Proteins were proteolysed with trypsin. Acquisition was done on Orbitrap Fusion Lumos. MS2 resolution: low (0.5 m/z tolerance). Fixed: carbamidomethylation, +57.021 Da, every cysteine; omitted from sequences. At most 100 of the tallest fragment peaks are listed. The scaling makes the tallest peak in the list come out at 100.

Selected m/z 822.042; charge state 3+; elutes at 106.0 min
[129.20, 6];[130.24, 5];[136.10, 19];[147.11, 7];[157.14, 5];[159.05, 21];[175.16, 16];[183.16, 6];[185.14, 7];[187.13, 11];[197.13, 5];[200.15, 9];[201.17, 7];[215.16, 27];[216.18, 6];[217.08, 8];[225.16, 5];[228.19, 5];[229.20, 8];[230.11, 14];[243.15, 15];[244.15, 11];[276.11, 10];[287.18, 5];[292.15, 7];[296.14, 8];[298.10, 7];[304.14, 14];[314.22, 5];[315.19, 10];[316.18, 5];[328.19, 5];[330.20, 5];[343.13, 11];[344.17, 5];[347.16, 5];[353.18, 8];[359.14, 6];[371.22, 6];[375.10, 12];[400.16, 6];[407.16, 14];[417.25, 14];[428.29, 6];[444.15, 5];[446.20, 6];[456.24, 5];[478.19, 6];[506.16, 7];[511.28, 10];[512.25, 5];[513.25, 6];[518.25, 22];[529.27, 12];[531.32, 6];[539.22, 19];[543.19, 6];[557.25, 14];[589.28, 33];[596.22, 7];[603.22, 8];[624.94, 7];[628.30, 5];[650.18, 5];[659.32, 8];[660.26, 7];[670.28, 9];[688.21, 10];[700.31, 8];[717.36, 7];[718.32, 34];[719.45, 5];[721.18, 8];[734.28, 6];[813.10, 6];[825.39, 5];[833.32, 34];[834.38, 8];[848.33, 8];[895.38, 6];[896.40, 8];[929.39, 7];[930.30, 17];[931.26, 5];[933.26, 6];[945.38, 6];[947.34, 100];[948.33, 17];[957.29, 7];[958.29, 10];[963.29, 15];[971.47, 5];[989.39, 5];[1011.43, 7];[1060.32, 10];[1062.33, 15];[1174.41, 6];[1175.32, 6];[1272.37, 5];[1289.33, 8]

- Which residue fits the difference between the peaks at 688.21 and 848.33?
  A residue mass of 160.03, that of cysteine (C) with carbamidomethylation, matches the observed gap of 160.12.

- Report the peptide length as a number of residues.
  21 amino acid residues.

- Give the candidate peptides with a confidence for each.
  ELAGWMCDVLDNINDEATIER
Probability correct: 99%

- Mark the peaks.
  947.34 → y8
718.32 → y6
833.32 → y7
589.28 → y5
215.16 → a2
518.25 → y4
159.05 → immonium W
539.22 → b5-H2O
948.33 → y8 M+1
175.16 → y1
243.15 → b2
1062.33 → b9
963.29 → b8
557.25 → b5
304.14 → y2
417.25 → y3
529.27 → a5
343.13 → a4
688.21 → b6
670.28 → b6-H2O
700.31 → y6-H2O
834.38 → y7 M+1
296.14 → b3-H2O
353.18 → b4-H2O
848.33 → b7
400.16 → y3-NH3
371.22 → b4
719.45 → y6 M+1
225.16 → b2-H2O
314.22 → b3